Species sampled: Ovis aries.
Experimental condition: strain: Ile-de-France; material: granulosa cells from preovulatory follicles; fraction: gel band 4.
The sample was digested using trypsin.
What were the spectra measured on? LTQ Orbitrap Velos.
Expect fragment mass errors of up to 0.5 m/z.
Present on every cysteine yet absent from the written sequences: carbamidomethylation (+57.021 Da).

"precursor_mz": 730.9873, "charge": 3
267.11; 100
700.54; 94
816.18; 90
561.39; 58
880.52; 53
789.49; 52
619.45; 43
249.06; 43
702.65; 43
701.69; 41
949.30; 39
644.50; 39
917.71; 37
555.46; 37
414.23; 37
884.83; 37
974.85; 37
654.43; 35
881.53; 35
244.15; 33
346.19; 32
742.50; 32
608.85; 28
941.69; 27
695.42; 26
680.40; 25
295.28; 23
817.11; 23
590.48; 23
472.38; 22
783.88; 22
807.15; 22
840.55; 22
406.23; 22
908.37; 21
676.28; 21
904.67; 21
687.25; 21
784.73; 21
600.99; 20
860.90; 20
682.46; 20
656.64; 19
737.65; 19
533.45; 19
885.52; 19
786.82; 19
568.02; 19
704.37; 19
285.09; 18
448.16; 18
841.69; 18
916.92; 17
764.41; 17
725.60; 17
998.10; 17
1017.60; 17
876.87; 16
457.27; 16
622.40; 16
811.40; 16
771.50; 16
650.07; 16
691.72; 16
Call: not identified